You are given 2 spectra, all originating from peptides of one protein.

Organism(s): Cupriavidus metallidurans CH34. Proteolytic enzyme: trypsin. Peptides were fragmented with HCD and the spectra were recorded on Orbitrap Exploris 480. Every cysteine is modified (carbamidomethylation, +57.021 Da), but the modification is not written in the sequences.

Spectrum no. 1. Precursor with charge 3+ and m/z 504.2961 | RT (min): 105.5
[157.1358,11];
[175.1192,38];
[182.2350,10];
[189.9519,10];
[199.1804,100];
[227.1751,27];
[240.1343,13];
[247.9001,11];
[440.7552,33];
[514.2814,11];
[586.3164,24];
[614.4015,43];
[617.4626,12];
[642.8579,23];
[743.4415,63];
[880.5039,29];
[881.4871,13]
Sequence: LILSGFHEAALALR, near certain
Fragment assignments: 175.1192 y(1), 199.1804 a(2), 227.1751 b(2), 440.7552 y(8)^2, 586.3164 y(11)^2, 614.4015 y(6), 642.8579 y(12)^2, 743.4415 y(7), 880.5039 y(8)

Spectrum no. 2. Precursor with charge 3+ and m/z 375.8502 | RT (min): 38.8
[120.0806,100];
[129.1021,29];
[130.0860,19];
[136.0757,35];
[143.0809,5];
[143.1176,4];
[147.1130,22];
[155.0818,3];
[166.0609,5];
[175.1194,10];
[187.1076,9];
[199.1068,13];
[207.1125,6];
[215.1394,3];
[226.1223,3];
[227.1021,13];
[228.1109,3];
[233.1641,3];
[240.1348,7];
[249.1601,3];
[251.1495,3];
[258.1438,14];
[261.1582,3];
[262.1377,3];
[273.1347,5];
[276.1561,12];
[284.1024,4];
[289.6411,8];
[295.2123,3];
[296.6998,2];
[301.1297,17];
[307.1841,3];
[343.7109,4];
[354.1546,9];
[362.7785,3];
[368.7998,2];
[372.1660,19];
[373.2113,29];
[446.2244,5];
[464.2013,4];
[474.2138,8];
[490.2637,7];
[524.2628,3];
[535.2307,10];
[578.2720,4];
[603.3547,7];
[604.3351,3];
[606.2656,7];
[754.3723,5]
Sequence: AYHYAFPEK, near certain
Fragment assignments: 120.0806 imm(F), 129.1021 y(1)-H2O, 130.0860 y(1)-NH3, 136.0757 imm(Y), 147.1130 y(1), 187.1076 y(3)^2, 199.1068 int PE-CO, 207.1125 a(2), 227.1021 int PE, 258.1438 y(2)-H2O, 273.1347 int YH-CO, 276.1561 y(2), 301.1297 int YH, 354.1546 b(3)-H2O, 372.1660 b(3), 373.2113 y(3), 446.2244 y(7)^2, 535.2307 b(4), 578.2720 a(5), 606.2656 b(5), 754.3723 y(6)

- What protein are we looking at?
  Ferredoxin--NADP reductase 1 (Rmet_1063, Q1LPH7).

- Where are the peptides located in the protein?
  LILSGFHEAALALR (310-323), AYHYAFPEK (325-333).

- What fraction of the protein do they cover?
  7% coverage, from 23 of 353 residues.